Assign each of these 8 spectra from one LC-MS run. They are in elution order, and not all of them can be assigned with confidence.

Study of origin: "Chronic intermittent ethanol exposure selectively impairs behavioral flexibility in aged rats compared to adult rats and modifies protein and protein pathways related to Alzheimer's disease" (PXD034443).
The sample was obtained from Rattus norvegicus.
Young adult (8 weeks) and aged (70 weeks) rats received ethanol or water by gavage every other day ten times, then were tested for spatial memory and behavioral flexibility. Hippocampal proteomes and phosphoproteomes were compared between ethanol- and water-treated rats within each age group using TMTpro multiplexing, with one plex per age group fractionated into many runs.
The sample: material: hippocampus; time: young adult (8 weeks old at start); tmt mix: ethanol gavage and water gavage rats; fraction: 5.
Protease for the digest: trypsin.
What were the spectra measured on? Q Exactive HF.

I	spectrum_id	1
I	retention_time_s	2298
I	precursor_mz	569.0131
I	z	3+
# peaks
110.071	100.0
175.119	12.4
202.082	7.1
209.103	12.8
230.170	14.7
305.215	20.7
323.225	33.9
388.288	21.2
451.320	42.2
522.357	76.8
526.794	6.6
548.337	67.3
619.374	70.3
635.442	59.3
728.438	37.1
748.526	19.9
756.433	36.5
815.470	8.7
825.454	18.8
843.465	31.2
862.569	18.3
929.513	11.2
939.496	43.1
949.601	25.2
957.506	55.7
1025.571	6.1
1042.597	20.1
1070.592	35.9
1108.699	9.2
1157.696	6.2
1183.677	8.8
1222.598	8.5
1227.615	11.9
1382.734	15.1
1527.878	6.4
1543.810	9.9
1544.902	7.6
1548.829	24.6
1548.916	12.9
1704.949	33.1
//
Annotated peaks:
* 451.320 = y1
* 522.357 = y2
* 635.442 = y3
* 748.526 = y4
* 862.569 = y5
* 949.601 = y6
* 1157.696 = y8
* 548.337 = b2
* 619.374 = b3
* 756.433 = b4
* 843.465 = b5
* 957.506 = b6
* 1070.592 = b7
* 1183.677 = b8
* 825.454 = b5-H2O
* 939.496 = b6-H2O
* 526.794 = b7-H2O 2+
* 728.438 = a4
* 815.470 = a5
* 929.513 = a6
* 1042.597 = a7
* 202.082 = internal-SN
* 209.103 = internal-AH
* 110.071 = imm H
* 305.215 = whole tag
Top candidate: K[+304.2071]DAHSNLLAK[+304.2071] [0.98]
From protein: Glioblastoma amplified sequence (Nipsnap2, Q5RK08); Position in protein: 53-62

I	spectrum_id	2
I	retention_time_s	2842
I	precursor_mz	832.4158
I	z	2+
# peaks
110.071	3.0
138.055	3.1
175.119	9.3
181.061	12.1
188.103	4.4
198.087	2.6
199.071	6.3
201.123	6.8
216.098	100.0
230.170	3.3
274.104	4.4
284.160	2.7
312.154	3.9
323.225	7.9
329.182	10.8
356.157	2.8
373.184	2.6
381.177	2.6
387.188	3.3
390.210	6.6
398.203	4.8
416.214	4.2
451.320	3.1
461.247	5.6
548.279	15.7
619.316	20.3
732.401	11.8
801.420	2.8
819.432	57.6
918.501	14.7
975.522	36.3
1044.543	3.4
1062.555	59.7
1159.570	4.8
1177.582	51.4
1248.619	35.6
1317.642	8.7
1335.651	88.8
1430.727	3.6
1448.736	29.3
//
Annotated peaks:
* 175.119 = y1
* 390.210 = y3
* 461.247 = y4
* 548.279 = y5
* 619.316 = y6
* 732.401 = y7
* 819.432 = y8
* 918.501 = y9
* 975.522 = y10
* 1062.555 = y11
* 1177.582 = y12
* 1248.619 = y13
* 1335.651 = y14
* 1448.736 = y15
* 216.098 = b2
* 329.182 = b3
* 416.214 = b4
* 373.184 = y3-NH3
* 801.420 = y8-H2O
* 1044.543 = y11-H2O
* 1159.570 = y12-H2O
* 1317.642 = y14-H2O
* 1430.727 = y15-H2O
* 198.087 = b2-H2O
* 199.071 = b2-NH3
* 312.154 = b3-NH3
* 398.203 = b4-H2O
* 188.103 = a2
* 201.123 = internal-IS
* 274.104 = internal-SAD
* 387.188 = internal-ISAD
Top candidate: SQISADSGVSLASASQR [0.99]
From protein: MAP kinase-activating death domain protein (Madd, O08873); Position in protein: 1118-1134

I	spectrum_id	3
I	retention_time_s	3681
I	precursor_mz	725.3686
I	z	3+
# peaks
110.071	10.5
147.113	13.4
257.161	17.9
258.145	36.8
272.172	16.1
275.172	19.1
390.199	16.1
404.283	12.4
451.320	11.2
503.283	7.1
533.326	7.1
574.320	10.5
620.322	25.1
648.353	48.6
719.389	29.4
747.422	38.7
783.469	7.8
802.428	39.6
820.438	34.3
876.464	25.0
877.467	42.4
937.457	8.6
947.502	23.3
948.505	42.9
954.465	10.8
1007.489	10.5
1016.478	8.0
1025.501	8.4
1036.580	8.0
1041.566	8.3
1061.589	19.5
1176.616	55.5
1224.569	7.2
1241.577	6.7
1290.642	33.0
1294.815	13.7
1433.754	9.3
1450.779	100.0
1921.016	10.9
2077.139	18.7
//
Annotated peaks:
* 272.172 = y2
* 954.465 = y10
* 1025.501 = y11
* 1241.577 = y13
* 620.322 = b3
* 719.389 = b4
* 820.438 = b5
* 1007.489 = y11-H2O
* 802.428 = b5-H2O
Top candidate: [+304.2071]-ADEVTLSEAGST[-18.0106]TGPAEPR [0.10]; or [+304.2071]-ADEVTLSEAGSTT[-18.0106]GPAEPR [0.10]; or [+304.2071]-ADEVTLSEAGS[-18.0106]TTGPAEPR [0.05]; or [+304.2071]-ADEVTLSEAGSTTGPAE[-18.0106]PR [0.05]

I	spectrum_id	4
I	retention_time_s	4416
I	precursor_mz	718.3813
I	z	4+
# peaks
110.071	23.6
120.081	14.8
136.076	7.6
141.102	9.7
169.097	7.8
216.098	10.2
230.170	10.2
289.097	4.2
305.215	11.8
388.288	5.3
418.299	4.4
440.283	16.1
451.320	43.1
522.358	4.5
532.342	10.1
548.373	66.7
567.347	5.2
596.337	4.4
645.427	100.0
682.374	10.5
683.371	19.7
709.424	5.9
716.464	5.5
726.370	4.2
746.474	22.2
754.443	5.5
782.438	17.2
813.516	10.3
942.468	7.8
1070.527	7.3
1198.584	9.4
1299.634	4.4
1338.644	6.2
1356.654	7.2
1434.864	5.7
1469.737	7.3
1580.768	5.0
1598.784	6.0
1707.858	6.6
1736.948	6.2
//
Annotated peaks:
* 451.320 = y1
* 548.373 = y2
* 645.427 = y3
* 716.464 = y4
* 813.516 = y5
* 683.371 = b3
* 782.438 = b4
* 942.468 = b5
* 1070.527 = b6
* 1198.584 = b7
* 1299.634 = b8
* 1356.654 = b9
* 1469.737 = b10
* 1598.784 = b11
* 1338.644 = b9-H2O
* 1580.768 = b11-H2O
* 754.443 = a4
* 141.102 = internal-PA-CO
* 169.097 = internal-PA
* 216.098 = internal-SQ
* 289.097 = internal-C[+57.0215]Q
* 136.076 = imm Y
* 305.215 = whole tag
Top candidate: [+304.2071]-SQYVC[+57.0215]QQTGLEMSQLPAPPK[+304.2071] [0.99]
From protein: MICOS complex subunit MIC13 (Micos13, M0R719); Position in protein: 56-75; Specificity: one end was not made by the enzyme

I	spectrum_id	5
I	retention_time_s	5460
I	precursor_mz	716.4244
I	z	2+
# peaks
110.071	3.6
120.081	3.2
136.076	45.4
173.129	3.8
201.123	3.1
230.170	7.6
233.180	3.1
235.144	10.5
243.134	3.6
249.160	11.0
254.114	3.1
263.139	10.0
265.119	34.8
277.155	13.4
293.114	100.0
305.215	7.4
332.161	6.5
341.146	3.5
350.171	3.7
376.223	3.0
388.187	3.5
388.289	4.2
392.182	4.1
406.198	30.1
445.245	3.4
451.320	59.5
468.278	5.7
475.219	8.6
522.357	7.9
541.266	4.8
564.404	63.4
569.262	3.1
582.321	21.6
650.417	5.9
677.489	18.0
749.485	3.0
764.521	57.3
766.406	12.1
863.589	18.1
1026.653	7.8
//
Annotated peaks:
* 451.320 = y1
* 564.404 = y2
* 677.489 = y3
* 764.521 = y4
* 863.589 = y5
* 1026.653 = y6
* 293.114 = b2
* 406.198 = b3
* 569.262 = b4
* 388.187 = b3-H2O
* 265.119 = a2
* 541.266 = a4
* 173.129 = internal-SI-CO
* 201.123 = internal-SI
* 235.144 = internal-YV-CO
* 243.134 = internal-EI
* 249.160 = internal-IY-CO
* 263.139 = internal-YV
* 277.155 = internal-IY
* 332.161 = internal-YVS-H2O
* 350.171 = internal-YVS
* 376.223 = internal-IYV
* 136.076 = imm Y
* 305.215 = whole tag
Top candidate: YEIYVSILK[+304.2071] [0.99]
From protein: Pleckstrin and Sec7 domain containing 3 (Psd3, A0A8I5Y8H6); Position in protein: 1229-1237

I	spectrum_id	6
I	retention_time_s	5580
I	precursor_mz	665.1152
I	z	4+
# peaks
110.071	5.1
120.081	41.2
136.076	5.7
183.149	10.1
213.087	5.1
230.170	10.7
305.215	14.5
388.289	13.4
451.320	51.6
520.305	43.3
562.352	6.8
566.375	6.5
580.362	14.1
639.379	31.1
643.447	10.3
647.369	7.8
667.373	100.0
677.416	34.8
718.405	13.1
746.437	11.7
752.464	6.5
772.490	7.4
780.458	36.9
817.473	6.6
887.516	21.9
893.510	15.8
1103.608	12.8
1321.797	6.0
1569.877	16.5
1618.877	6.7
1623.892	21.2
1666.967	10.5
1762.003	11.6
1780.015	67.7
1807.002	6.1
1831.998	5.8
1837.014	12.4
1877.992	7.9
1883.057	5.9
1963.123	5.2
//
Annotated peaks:
* 451.320 = y1
* 580.362 = y2
* 677.416 = y3
* 1877.992 = y10
* 520.305 = b3
* 667.373 = b4
* 780.458 = b5
* 1666.967 = b10
* 562.352 = y2-H2O
* 746.437 = y4-H3PO4
* 893.510 = y5-H3PO4
* 1569.877 = y8-H3PO4
* 1780.015 = y10-H3PO4
* 1883.057 = b12-H3PO4
* 639.379 = a4
* 752.464 = a5
* 643.447 = internal-PIK[+304.2071]
* 772.490 = internal-PIK[+304.2071]E
* 887.516 = internal-PIK[+304.2071]ED
* 120.081 = imm F
* 305.215 = whole tag
Top candidate: [+304.2071]-SAGFIPIK[+304.2071]EDFS[+79.9663]PEK[+304.2071] [0.98]
From protein: Microtubule-associated protein 1B (Map1b, P15205); Position in protein: 1454-1468

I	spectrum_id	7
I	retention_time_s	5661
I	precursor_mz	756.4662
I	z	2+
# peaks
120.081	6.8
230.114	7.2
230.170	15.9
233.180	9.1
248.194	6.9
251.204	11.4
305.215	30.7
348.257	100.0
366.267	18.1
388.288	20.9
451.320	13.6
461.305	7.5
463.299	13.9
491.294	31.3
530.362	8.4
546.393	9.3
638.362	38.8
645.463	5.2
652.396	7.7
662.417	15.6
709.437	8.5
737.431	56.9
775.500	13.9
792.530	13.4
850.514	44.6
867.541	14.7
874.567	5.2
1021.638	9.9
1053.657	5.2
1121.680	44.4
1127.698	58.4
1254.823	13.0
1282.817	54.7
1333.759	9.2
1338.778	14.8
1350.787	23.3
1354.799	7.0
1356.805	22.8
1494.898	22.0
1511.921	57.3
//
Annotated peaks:
* 230.114 = y2
* 662.417 = y3
* 775.500 = y4
* 874.567 = y5
* 1021.638 = y6
* 491.294 = b1
* 638.362 = b2
* 737.431 = b3
* 850.514 = b4
* 1282.817 = b5
* 463.299 = a1
* 709.437 = a3
* 1254.823 = a5
* 1511.921 = precursor
* 645.463 = internal-VLK[+304.2071]
* 792.530 = internal-FVLK[+304.2071]
* 120.081 = imm F
* 305.215 = whole tag
Top candidate: [+304.2071]-WFVLK[+304.2071]PN [0.98]
Specificity: one end was not made by the enzyme

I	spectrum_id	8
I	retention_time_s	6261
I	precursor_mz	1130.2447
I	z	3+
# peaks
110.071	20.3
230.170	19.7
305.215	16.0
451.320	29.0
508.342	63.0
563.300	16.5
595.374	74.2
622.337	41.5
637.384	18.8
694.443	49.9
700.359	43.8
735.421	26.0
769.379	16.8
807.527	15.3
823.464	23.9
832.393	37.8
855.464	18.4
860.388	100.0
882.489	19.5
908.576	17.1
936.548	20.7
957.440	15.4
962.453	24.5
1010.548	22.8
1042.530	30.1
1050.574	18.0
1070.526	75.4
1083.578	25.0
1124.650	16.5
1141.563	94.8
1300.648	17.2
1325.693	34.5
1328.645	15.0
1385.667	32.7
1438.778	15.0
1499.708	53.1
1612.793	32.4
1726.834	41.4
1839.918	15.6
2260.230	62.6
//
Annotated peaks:
* 451.320 = y1
* 508.342 = y2
* 595.374 = y3
* 694.443 = y4
* 807.527 = y5
* 908.576 = y6
* 1124.650 = y8
* 563.300 = b2
* 700.359 = b3
* 860.388 = b4
* 957.440 = b5
* 1070.526 = b6
* 1141.563 = b7
* 832.393 = a4
* 1042.530 = a6
* 110.071 = imm H
* 305.215 = whole tag
Top candidate: [+304.2071]-EEHC[+57.0215]PLAWGNINLFDYTDTLVSGK[+304.2071] at M+1 [0.65]; or [+304.2071]-EEHC[+57.0215]PLAWGN[+0.9840]INLFDYTDTLVSGK[+304.2071] [0.30]
From protein: Phosphatidylinositol 4,5-bisphosphate 3-kinase catalytic subunit alpha isoform (Pik3ca, A0A0G2K344); Position in protein: 417-440